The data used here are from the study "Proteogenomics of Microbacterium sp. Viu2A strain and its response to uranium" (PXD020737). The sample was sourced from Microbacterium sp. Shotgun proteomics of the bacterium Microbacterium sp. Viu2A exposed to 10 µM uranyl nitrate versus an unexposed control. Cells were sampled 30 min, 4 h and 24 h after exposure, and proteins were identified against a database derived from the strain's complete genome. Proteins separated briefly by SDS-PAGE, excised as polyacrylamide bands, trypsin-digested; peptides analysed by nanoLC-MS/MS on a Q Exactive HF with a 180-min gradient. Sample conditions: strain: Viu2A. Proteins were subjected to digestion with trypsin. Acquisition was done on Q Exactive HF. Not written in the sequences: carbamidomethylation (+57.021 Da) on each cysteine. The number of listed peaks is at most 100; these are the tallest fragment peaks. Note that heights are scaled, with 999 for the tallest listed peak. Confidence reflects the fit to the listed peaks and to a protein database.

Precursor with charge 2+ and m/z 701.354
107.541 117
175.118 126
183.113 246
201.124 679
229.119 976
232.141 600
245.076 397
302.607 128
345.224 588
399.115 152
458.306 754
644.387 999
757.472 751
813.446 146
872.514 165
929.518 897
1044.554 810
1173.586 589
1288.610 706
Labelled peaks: y1 +R at 175.118, y2 +G at 232.141, y3 +L at 345.224, y4 +L at 458.306, y5 +W at 644.387, y6 +L at 757.472, y8 +GD at 929.518, y9 +D at 1044.554, y10 +E at 1173.586, y11 +D at 1288.610, b2 +LD at 229.119, a2 at 201.124, int DE at 245.076
First choice: LDEDGDLWLLGR (0.99)
Calculated mass: 1400.6936 Da; Intensity explained: 90%; Cleavages seen: 10 of 11; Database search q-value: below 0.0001; Precursor neutral mass: 1400.693 Da